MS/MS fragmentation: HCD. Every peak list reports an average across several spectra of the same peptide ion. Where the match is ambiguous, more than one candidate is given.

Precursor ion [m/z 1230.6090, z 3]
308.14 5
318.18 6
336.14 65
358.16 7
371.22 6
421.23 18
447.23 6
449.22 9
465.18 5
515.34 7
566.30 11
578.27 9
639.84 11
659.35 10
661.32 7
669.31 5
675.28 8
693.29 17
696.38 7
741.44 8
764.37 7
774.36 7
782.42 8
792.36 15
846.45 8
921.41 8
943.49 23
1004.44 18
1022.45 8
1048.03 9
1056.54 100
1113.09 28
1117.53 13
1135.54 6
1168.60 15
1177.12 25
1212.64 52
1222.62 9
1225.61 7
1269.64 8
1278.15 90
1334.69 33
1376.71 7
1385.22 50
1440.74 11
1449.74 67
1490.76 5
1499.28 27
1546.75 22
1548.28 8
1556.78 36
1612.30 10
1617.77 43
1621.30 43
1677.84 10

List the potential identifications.
* MGFIEDVETIMAQIPEGHQTALFSATMPEAIRR (prob. 98%)

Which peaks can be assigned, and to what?
y(4) (515.34), y(6) +PE (741.44), y(6)(2+) (371.22), y(10)(2+) (566.30), y(11)(2+) +F (639.84), y(12)(2+) +L (696.38), y(14)(2+) +TA (782.42), y(15)(2+) +Q (846.45), y(17)(2+) +GH (943.49), y(19)(2+) +PE (1056.54), y(20)(2+) +I (1113.09), y(21)(2+) +Q (1177.12), y(22)(2+) +A (1212.64), y(23)(2+) +M (1278.15), y(24)(2+) +I (1334.69), y(25)(2+) +T (1385.22), y(26)(2+) +E (1449.74), y(27)(2+) +V (1499.28), y(28)(2+) +D (1556.78), y(29)(2+) +E (1621.30), y(30)(2+) +I (1677.84), b(3) +MGF (336.14), b(4) +I (449.22), b(5) +E (578.27), b(6) +D (693.29), b(7) +V (792.36), b(8) +E (921.41), b(9) +T (1022.45), b(10) +I (1135.54), y(19)-NH3(2+) (1048.03), y(21)-NH3(2+) (1168.60), y(23)-NH3(2+) (1269.64), y(25)-NH3(2+) (1376.71), y(26)-H2O(2+) (1440.74), y(27)-NH3(2+) (1490.76), y(28)-NH3(2+) (1548.28), y(29)-H2O(2+) (1612.30), b(6)-H2O (675.28), b(7)-H2O (774.36), b(9)-H2O (1004.44), b(10)-H2O (1117.53), a(3) (308.14), a(4) (421.23), a(7) (764.37), GFI internal (318.18), IED internal (358.16), GFIE internal (447.23)

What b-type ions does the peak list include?
b3, b4, b5, b6, b7, b8, b9 and b10.

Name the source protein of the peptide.
ATP-dependent RNA helicase DeaD (deaD, P0A9P6), residues 164 to 196.

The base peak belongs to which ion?
The peak at m/z 1056.54 is the ion y(19)(2+), which here means the last 19 residues (PEGHQTALFSATMPEAIRR), charge 2+.

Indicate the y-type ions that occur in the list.
y4, y6, y10, y11, y12, y14, y15, y17, y19, y20, y21, y22, y23, y24, y25, y26, y27, y28, y29 and y30.